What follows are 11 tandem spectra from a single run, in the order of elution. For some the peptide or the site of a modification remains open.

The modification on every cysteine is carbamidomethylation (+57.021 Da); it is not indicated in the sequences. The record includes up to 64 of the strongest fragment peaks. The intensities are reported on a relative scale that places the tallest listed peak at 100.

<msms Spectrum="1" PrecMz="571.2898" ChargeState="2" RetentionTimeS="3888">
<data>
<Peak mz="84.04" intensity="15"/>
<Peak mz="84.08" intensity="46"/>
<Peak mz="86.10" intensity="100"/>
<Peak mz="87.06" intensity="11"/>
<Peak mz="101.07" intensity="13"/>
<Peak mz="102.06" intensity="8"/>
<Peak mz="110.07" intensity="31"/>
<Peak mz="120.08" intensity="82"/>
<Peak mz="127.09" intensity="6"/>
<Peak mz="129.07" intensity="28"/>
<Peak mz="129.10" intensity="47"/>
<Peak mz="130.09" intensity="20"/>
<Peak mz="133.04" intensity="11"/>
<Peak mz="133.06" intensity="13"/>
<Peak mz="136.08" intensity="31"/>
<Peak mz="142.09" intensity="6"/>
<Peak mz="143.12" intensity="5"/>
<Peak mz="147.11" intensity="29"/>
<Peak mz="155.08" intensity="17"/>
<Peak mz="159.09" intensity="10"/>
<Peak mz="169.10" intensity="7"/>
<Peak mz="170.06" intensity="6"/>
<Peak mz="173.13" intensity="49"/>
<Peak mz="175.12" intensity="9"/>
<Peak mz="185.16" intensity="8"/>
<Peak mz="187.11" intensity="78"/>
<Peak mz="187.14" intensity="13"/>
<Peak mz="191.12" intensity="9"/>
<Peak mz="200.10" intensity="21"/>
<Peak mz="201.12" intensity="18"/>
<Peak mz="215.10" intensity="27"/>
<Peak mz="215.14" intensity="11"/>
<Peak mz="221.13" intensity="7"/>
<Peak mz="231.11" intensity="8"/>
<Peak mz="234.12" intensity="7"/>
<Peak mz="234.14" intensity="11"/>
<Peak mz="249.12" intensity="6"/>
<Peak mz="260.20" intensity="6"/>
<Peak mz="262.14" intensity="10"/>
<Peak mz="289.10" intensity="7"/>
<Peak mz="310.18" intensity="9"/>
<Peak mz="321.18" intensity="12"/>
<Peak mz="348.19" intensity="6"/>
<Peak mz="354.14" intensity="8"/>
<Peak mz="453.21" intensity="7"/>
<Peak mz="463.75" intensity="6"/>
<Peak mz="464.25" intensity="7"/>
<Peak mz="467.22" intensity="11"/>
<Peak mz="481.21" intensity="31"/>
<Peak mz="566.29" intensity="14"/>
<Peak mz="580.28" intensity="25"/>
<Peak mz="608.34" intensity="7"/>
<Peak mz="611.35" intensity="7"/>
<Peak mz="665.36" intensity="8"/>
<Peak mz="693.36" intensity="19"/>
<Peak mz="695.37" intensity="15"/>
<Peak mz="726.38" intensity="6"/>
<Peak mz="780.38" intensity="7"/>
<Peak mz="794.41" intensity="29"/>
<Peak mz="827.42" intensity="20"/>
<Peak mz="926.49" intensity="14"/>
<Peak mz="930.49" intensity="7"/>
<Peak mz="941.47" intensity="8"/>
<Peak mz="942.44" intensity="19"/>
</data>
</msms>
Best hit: AGAFTLVCSSK via the M+1 peak, 99%
Molecular formula: C49H81N13O16S | Calculated mass: 1139.5645 Da | Bonds covered: 9 of 10 | Taxon: Mytilus edulis
Peak labels: imm. K-17 (84.08), imm. L/I (86.10), a2 (101.07), imm. F (120.08), b2 (129.07), y1-18 (129.10), y1-17 (130.09), imm. C(cam) (133.04), y1 (147.11), b3 (200.10), y2 (234.14), y3 (321.18), y4 (481.21), y5 (580.28), y6 (693.36), y7 (794.41), y8 (941.47)

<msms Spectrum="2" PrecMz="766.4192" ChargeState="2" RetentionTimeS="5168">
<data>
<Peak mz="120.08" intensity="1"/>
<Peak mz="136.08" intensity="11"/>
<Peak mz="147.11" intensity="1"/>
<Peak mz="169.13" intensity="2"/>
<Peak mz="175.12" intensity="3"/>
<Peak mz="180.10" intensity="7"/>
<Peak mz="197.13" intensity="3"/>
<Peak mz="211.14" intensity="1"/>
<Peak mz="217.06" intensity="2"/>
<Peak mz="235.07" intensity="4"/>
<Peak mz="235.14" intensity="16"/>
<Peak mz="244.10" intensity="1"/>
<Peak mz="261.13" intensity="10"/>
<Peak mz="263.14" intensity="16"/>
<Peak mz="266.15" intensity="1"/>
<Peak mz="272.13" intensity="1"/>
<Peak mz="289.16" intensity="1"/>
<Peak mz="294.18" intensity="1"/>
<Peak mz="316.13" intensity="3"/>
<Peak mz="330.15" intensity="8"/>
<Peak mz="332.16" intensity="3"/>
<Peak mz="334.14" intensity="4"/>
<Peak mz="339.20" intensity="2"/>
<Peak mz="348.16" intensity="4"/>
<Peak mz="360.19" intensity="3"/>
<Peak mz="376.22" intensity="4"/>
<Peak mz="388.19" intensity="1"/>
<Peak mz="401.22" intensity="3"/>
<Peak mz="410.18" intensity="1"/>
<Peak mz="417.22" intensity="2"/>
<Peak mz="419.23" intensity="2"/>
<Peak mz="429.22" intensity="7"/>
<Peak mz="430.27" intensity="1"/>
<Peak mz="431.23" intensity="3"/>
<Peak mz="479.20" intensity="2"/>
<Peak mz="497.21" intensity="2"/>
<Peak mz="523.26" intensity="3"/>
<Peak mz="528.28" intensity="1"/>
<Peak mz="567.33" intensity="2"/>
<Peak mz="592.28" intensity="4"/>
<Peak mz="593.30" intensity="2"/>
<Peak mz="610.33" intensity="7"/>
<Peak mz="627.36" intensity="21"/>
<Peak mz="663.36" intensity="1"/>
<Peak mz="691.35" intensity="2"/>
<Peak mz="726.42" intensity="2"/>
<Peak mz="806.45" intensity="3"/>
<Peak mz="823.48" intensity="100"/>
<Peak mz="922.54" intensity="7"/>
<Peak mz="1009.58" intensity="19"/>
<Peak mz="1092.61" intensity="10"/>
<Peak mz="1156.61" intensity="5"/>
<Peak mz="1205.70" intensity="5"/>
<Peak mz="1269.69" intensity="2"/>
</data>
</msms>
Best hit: none found

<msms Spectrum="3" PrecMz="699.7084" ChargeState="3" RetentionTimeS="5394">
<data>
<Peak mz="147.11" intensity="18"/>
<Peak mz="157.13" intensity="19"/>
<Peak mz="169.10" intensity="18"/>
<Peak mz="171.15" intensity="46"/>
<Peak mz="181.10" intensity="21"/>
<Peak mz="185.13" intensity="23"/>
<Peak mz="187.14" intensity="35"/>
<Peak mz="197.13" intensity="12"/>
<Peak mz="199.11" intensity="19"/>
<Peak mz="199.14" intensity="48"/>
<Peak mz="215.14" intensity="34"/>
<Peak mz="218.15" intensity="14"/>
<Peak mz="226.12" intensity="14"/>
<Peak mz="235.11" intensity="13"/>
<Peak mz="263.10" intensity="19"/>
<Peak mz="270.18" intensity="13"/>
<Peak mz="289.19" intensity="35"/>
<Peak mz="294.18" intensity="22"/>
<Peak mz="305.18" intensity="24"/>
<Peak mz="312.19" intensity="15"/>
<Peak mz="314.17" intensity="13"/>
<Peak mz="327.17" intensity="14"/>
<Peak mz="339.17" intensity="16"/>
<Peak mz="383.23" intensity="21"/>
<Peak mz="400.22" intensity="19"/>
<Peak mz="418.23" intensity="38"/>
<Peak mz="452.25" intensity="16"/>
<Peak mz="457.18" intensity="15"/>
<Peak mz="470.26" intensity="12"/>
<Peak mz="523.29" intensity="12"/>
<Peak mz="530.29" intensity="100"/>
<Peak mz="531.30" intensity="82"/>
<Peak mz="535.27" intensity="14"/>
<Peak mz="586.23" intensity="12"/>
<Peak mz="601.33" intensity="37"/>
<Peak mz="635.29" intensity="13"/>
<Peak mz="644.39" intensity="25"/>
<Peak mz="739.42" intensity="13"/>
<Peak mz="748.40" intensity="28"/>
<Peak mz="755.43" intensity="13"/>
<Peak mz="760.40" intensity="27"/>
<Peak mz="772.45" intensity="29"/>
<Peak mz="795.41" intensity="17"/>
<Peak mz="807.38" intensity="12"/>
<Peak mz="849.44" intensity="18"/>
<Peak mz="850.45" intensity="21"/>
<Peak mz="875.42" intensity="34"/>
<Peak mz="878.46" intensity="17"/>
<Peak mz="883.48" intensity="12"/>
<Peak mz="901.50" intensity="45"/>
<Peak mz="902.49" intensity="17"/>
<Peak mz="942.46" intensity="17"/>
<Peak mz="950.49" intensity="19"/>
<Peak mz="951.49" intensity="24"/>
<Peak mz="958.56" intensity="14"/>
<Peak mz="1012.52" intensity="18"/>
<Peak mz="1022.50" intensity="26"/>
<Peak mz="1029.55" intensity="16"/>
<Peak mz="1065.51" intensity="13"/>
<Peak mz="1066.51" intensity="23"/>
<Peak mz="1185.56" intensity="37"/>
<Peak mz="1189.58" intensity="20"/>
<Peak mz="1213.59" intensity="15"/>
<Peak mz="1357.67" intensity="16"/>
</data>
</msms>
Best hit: VVAPTIASPACQEQLIEAAK via the M+1 peak, 99%
Molecular formula: C91H154N24O30S | Calculated mass: 2095.0983 Da | Bonds covered: 13 of 19 | Taxon: Mytilus edulis
Peak labels: y1 (147.11), a2 (171.15), b2 (199.14), y2 (218.15), b3 (270.18), y3 (289.19), int(PTI-18) (294.18), int(PTI) (312.19), int(IEA) (314.17), int(ASPA) (327.17), int(APTI) (383.23), y4-18 (400.22), y4 (418.23), int(PACQ) (457.18), int(PTIAS) (470.26), y5 (531.30), int(PACQE) (586.23), y6 (644.39), b8 (739.42), y7-17 (755.43), y7 (772.45), y8-18 (883.48), y8 (901.50), y9-17 (1012.52), y9 (1029.55), y10 (1189.58), y12 (1357.67)

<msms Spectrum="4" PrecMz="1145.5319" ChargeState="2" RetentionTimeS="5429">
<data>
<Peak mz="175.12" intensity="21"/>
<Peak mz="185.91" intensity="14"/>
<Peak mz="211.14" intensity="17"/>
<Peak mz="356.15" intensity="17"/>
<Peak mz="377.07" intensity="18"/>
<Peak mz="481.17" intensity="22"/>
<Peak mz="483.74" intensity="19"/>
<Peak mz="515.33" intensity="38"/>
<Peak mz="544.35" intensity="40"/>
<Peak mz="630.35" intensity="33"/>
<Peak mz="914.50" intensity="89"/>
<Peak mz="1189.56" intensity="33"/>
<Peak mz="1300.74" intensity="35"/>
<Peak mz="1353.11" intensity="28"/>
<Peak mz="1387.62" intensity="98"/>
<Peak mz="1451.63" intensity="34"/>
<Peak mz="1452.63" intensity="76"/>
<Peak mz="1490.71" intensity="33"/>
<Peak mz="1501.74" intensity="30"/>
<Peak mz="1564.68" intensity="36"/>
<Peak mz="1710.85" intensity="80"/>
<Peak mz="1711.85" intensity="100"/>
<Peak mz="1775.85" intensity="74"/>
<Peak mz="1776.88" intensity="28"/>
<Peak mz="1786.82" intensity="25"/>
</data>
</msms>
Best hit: ANNNTPLIDM[Oxidation]CDGQVDQVLR via the M+1 peak, 55%; else ANNN[Deamidated]TPLIDM[Oxidation]CDGQVDQVLR, 15%; else AN[Deamidated]NNTPLIDM[Oxidation]CDGQVDQVLR, 10%; else ANN[Deamidated]NTPLIDM[Oxidation]CDGQVDQVLR, 10%
A deamidated peptide is hard to tell from a heavier isotope of the unmodified one.
Taxon: Mytilus edulis
Peak labels, assuming the first: y1 (175.12), y4 (515.33), y5 (630.35), y8 (914.50), y10 (1189.56), y12-64 (1387.62), y12 (1451.63), y12 13C (1452.63)

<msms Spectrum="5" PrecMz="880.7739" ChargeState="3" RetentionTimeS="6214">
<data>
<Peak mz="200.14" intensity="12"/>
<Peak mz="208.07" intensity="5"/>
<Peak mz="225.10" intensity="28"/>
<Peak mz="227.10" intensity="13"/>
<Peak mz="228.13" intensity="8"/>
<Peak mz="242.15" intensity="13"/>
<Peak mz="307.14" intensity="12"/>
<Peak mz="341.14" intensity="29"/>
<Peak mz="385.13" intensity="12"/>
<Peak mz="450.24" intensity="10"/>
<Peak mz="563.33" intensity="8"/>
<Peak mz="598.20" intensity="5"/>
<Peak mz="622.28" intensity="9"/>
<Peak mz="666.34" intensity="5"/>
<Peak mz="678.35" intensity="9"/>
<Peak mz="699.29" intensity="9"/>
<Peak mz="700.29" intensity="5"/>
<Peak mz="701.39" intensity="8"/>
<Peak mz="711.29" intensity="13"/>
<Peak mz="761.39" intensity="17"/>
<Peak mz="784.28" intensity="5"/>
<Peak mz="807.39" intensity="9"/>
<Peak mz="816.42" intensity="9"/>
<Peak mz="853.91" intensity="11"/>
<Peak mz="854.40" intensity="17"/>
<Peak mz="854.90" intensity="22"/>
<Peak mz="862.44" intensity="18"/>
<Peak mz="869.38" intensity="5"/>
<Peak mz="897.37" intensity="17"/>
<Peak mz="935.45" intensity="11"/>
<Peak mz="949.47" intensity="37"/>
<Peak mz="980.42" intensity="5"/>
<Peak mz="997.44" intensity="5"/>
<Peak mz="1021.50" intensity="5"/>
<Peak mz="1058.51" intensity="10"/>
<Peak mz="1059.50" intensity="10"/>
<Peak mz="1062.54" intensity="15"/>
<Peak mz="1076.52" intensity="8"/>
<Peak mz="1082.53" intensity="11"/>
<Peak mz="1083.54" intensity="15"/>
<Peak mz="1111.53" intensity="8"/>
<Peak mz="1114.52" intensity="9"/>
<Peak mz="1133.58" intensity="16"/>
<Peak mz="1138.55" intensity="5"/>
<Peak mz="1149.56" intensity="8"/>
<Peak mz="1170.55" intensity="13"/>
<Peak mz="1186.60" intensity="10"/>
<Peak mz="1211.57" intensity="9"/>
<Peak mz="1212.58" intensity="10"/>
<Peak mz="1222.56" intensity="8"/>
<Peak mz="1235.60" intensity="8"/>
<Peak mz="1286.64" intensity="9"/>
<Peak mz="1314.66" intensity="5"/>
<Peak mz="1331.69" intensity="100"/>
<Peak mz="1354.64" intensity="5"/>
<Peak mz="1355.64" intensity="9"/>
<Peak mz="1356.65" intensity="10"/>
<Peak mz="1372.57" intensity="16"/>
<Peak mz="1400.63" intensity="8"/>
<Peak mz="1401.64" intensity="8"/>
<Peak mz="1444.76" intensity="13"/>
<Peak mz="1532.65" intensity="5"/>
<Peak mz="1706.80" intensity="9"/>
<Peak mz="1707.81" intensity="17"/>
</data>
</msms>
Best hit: AVLQWTDDEHLPTALSTGNQISSR via the M+1 peak, 90%
Molecular formula: C113H179N33O40 | Calculated mass: 2638.2987 Da | Bonds covered: 9 of 23 | Taxon: Mytilus edulis
Peak labels: y13^2 (666.34), y7 (761.39), y8 (862.44), y9 (949.47), y19^2 (1021.50), y10 (1062.54), y20^2 (1114.52), y11 (1133.58), y13-17 (1314.66), y13 (1331.69), y14 (1444.76)

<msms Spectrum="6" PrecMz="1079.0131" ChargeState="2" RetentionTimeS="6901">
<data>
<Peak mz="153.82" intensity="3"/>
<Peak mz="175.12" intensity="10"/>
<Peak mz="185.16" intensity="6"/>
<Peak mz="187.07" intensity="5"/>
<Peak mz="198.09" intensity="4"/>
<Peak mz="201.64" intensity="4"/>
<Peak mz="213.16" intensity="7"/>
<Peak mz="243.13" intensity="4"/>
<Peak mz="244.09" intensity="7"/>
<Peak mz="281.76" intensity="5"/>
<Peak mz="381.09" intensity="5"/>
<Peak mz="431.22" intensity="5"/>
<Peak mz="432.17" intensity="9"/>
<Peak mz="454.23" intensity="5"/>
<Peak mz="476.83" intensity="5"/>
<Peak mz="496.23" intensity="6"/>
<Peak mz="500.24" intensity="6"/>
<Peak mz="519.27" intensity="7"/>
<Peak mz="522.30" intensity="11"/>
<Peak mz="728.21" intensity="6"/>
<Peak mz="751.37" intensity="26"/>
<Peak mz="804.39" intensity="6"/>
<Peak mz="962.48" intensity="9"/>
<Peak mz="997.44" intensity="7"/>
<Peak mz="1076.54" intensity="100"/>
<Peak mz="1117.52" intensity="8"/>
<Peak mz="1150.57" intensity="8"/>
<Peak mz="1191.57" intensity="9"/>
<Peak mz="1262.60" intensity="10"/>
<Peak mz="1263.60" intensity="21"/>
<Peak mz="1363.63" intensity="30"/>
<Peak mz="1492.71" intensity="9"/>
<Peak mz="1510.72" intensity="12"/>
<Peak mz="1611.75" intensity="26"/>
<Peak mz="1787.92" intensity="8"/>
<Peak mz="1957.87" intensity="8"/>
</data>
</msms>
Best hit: STNELTFTADPLDNDAIYR via the M+1 peak, 99%
Molecular formula: C93H142N24O35 | Calculated mass: 2155.0069 Da | Bonds covered: 10 of 18 | Taxon: Mytilus edulis
Peak labels: y1 (175.12), int(AD) (187.07), int(EL) (243.13), int(NE) (244.09), b4 (432.17), y4 (522.30), y6 (751.37), y9 (1076.54), y10 (1191.57), y11 (1262.60), y11 13C (1263.60), y12 (1363.63), y13-18 (1492.71), y13 (1510.72), y14 (1611.75)

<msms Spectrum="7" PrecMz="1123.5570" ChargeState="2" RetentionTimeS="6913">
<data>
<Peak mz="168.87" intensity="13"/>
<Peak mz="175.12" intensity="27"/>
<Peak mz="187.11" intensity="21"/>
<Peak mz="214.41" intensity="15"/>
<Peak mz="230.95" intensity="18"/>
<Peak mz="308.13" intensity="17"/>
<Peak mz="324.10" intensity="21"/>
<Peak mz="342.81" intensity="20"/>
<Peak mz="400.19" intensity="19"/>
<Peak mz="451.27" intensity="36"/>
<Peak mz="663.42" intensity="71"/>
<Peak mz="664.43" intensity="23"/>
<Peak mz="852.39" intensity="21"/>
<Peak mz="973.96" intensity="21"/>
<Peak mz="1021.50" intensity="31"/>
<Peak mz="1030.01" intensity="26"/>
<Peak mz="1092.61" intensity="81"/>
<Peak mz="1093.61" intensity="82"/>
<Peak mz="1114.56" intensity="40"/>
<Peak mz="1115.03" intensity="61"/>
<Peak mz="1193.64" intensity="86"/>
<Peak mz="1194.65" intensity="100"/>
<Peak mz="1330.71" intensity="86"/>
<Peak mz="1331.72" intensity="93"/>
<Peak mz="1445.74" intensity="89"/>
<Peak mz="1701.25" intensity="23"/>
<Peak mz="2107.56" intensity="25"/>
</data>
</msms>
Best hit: SVLGNDDVDHTSINDLVYLR via the M+1 peak, 70%; else SVLGN[Deamidated]DDVDHTSINDLVYLR, 20%
A deamidated peptide is hard to tell from a heavier isotope of the unmodified one.
Taxon: Mytilus edulis
Peak labels, assuming the first: y1 (175.12), b2 (187.11), y3 (451.27), y5 (663.42), y18-17^2 (1021.50), y18^2 (1030.01), y9 (1092.61), y9 13C (1093.61), y10 (1193.64), y10 13C (1194.65), y11 (1330.71), y11 13C (1331.72), y12 (1445.74)

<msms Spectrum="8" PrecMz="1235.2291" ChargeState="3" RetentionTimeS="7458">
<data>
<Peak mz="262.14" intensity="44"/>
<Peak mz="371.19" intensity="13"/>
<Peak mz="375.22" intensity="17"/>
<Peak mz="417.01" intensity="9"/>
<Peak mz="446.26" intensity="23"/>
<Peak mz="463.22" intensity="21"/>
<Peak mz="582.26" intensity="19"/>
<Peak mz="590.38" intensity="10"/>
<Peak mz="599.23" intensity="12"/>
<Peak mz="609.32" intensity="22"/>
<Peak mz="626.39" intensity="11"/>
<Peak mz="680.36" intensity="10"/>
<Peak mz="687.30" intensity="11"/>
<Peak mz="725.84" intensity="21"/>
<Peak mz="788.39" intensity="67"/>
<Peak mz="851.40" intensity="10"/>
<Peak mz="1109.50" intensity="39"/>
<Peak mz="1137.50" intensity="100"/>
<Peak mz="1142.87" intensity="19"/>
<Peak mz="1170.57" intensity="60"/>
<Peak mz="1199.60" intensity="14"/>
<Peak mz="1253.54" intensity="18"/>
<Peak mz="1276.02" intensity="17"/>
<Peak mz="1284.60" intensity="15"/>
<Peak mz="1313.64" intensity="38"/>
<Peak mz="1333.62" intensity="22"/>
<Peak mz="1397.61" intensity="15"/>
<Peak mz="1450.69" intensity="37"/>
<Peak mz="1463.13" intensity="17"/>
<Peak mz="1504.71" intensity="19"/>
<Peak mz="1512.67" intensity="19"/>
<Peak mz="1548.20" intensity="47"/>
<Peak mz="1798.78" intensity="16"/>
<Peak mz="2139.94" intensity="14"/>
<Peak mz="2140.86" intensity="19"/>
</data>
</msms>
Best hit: YDFRPSGQWPYGNN[Deamidated]DAAAEIHDFNTGVAYAIDK, 45%; else YDFRPSGQWPYGN[Deamidated]NDAAAEIHDFNTGVAYAIDK, 35%; else another sequence or form, 20%
The doubt is over which residue is modified.
Peak labels, assuming the first: y2 (262.14), y3 (375.22), y4 (446.26), b4 (582.26), y5 (609.32), y6 (680.36), y13^2 (725.84), a9 (1109.50), b9 (1137.50), b22^2 (1253.54), y12 (1313.64), b11 (1397.61), y13 (1450.69), b26^2 (1463.13), b27^2 (1512.67), b28^2 (1548.20), b15 (1798.78), b19 (2140.86)

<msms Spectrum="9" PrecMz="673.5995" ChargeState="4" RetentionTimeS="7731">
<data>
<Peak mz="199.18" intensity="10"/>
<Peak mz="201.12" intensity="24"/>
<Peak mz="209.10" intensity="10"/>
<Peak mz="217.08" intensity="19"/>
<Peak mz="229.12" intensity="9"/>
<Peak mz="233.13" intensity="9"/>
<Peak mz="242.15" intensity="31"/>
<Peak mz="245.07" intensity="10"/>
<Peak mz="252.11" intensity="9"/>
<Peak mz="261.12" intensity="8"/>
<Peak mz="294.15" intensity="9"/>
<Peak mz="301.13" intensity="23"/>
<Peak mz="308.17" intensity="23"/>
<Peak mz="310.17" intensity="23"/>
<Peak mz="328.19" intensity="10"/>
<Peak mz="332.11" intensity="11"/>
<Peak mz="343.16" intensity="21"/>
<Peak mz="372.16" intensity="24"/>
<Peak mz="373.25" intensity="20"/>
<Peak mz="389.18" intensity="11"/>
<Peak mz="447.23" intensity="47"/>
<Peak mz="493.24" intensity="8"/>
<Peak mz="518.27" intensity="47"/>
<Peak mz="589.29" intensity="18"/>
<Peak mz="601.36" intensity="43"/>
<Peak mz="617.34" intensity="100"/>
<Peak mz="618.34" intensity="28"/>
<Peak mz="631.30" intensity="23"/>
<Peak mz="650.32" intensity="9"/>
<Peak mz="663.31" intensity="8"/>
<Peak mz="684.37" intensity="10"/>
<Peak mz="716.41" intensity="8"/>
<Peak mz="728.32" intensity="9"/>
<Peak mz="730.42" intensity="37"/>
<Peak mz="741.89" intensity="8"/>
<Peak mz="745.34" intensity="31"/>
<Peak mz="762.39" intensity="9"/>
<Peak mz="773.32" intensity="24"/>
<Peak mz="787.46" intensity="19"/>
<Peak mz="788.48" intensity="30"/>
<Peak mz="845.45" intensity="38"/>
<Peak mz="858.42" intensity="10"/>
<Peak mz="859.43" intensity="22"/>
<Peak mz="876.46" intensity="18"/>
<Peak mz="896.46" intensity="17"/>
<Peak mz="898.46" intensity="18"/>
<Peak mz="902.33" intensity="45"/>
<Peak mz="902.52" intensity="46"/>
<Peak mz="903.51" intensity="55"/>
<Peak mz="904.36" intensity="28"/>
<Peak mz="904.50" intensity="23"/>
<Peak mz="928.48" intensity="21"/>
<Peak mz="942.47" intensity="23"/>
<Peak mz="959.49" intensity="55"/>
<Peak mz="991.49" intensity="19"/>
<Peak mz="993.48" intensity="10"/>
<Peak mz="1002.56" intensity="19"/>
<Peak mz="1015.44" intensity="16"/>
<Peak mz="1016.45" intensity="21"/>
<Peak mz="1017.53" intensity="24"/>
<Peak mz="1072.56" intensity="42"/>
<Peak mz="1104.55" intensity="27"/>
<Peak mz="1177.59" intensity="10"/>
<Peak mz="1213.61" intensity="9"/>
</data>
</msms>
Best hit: LQM[Oxidation]LENIFDKNSAVLNDIVAHYK, 75%; else another sequence or form, 25%
Peak labels: b2 (242.15), int(VAH) (308.17), y2 (310.17), int(DIV) (328.19), int(LND) (343.16), b3-17 (372.16), b3 (389.18), y3 (447.23), y4 (518.27), y5 (617.34), b5 (631.30), b6-17 (728.32), y6 (730.42), b6 (745.34), y7 (845.45), b7 (858.42), y8-17 (942.47), y8 (959.49), y9 (1072.56)

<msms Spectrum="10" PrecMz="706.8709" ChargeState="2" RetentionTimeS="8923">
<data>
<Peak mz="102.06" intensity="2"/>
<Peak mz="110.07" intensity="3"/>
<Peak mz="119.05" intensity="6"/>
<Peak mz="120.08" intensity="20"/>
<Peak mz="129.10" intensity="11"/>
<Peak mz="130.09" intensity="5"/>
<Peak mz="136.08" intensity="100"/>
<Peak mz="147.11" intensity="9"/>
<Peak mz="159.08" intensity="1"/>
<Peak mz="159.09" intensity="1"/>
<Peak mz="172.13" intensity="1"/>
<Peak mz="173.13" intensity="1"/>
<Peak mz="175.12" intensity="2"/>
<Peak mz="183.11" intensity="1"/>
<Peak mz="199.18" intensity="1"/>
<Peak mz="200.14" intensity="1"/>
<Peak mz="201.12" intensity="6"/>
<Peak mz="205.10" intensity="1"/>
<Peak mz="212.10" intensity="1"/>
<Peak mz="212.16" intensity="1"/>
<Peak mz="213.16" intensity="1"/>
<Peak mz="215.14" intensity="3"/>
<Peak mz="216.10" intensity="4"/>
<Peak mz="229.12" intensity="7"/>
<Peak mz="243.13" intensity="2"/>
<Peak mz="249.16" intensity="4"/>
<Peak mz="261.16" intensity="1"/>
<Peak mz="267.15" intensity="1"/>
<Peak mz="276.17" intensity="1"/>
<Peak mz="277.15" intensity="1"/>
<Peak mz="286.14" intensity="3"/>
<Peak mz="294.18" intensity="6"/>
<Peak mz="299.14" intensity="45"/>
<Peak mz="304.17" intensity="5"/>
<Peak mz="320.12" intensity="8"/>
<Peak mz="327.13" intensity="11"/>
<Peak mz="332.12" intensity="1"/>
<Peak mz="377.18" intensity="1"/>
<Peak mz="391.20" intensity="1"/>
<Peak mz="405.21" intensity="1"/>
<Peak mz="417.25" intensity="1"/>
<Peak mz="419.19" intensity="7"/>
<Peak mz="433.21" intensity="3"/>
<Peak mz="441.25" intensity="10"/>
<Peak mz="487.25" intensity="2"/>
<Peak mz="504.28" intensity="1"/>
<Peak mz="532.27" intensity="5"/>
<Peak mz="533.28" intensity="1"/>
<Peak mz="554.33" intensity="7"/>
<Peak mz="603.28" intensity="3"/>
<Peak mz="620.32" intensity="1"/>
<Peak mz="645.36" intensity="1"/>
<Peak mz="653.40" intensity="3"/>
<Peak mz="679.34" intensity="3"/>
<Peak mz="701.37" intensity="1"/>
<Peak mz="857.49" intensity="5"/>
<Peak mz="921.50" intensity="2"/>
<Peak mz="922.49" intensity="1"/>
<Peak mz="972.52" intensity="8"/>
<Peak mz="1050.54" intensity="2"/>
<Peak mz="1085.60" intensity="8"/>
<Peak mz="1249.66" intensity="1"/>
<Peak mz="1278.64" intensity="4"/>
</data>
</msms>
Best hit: YYLDGFVLFFK via the M+1 peak, 99%
Molecular formula: C74H98N12O16 | Calculated mass: 1410.7224 Da | Bonds covered: 8 of 10 | Taxon: Mytilus edulis
Peak labels: imm. F (120.08), y1-18 (129.10), y1-17 (130.09), imm. Y (136.08), y1 (147.11), int(LD-28) (201.12), int(GF) (205.10), int(VL) (213.16), int(LD) (229.12), int(LF) (261.16), y2-18 (276.17), y2-17 (277.15), int(LDG) (286.14), y2 (294.18), a2 (299.14), int(GFV) (304.17), int(DGF) (320.12), b2 (327.13), int(GFVL) (417.25), int(DGFV) (419.19), int(LDGF) (433.21), y3 (441.25), y4 (554.33), y5 (653.40), y7 (857.49), y8 (972.52), y9 (1085.60)

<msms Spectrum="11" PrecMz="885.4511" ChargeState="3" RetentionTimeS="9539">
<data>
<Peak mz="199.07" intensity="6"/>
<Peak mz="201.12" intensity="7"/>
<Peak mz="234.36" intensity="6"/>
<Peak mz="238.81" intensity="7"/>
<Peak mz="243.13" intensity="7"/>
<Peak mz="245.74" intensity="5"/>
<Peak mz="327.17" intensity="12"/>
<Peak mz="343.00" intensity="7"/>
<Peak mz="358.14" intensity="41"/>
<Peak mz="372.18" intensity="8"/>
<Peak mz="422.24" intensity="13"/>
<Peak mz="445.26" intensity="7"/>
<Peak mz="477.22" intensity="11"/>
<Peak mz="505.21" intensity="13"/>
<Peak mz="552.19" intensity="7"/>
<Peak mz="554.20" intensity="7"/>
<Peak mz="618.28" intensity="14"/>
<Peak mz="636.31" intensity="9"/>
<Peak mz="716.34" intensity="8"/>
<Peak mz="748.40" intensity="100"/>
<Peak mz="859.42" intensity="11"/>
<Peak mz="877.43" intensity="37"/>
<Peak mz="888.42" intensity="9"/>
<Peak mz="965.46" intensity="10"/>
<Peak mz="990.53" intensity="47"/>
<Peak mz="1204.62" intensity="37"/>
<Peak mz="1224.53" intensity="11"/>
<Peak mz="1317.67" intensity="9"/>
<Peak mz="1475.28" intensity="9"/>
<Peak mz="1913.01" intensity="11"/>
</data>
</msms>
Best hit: EVM[Oxidation]FLSEIEEILDVIEPTQFQK via the M+1 peak, 90%
Molecular formula: C120H189N25O40S | Calculated mass: 2652.3244 Da | Bonds covered: 7 of 21 | Taxon: Mytilus edulis
Peak labels: a2 (201.12), int(EI) (243.13), int(PTQ) (327.17), b3-18 (358.14), y3 (422.24), b4-18 (505.21), b5-18 (618.28), b5 (636.31), y6 (748.40), y7-18 (859.42), y7 (877.43), b8 (965.46), y8 (990.53), y10 (1204.62), y16-18 (1913.01)

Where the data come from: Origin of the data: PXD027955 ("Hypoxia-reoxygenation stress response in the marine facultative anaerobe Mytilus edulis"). The specimen is from Mytilus edulis. The sample: material: digestive gland mitochondria; extract: phosphoprotein enrichment; treatment: hypoxia-reoxygenation (10 min anoxia, 15 min reoxygenation). The peptides result from digestion with trypsin. Which instrument? Q Exactive.